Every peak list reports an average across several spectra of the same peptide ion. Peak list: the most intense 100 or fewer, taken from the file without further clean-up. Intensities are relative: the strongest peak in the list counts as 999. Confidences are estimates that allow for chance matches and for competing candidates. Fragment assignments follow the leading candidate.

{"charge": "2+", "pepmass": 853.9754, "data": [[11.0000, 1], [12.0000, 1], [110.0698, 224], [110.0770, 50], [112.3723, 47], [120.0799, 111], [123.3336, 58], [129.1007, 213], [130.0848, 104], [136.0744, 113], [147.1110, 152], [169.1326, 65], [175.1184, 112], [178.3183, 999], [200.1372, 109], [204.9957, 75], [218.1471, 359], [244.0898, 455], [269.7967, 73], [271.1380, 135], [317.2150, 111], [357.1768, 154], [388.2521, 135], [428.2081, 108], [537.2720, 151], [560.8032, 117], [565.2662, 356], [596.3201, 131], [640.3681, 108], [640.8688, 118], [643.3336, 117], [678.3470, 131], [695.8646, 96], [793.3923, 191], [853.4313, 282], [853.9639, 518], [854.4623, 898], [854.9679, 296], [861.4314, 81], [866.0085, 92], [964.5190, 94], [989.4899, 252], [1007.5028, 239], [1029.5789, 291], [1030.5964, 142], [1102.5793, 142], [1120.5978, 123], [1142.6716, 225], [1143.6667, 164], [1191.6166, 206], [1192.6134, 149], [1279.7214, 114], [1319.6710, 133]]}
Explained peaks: Imm-H (110.0698); y1-H2O (129.1007); y1-NH3 (130.0848); y1 (147.1110); y2-H2O (200.1372); y2 (218.1471); b2 (244.0898); AQA internal (271.1380); y3 (317.2150); b3 (357.1768); y4 (388.2521); b4 (428.2081); a5 (537.2720); b10++ (560.8032); b5 (565.2662); b11++ (596.3201); y12++ (640.3681); y12++ M+1 (640.8688); b6 (678.3470); b13++ (695.8646); precursor++ (853.9639); precursor++ M+1 (854.4623); precursor++ M+2 (854.9679); b9-H2O (989.4899); b9 (1007.5028); y10 (1029.5789); y10 M+1 (1030.5964); b10-H2O (1102.5793); b10 (1120.5978); y11 (1142.6716); y11 M+1 (1143.6667); b11 (1191.6166); b11 M+1 (1192.6134); y12 (1279.7214); b12 (1319.6710)
Sequence: DQLAHIDLTLAQAVAK, probability 0.99
Modified residues: none
Molecular formula: C75H127N21O24
Calculated mass: 1705.9363 Da
Matched intensity: 74%
Protein match: Catalase HPII (katE, P21179)
Residues: 545-560
Stretches of unproven order: D1-Q2, D7-T9

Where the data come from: This sample is of Escherichia coli origin. Ions fragmented via HCD.